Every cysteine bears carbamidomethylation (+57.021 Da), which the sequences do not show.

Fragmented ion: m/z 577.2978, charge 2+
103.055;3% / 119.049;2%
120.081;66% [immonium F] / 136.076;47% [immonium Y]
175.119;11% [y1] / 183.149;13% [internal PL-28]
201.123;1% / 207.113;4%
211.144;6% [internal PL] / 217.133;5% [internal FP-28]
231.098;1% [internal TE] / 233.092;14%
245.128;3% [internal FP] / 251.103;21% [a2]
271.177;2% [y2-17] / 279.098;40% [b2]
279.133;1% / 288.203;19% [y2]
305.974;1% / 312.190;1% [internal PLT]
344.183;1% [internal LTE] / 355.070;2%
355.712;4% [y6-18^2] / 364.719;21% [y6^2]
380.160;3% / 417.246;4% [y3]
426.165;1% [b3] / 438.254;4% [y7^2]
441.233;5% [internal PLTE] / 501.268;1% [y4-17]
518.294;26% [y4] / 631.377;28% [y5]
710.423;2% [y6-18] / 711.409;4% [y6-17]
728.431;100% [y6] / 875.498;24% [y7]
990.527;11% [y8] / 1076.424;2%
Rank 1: YDFPLTEIR [99%]
Formula: C54H80N12O16 | Theoretical neutral mass: 1152.5815 Da | Mass error: -0.4 ppm | Species: Clostridioides difficile | Observed mass: 1152.581 Da | Peptide ends: one end was not made by the enzyme | Order taken from the database: none

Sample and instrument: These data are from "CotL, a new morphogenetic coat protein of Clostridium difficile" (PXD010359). The sample was taken from Clostridioides difficile 630. The sample: strain: 630; material: spores; extract: total spore proteins, urea 8 M. Proteolytic enzyme: trypsin. Instrument and fragmentation method: Q Exactive HF, HCD.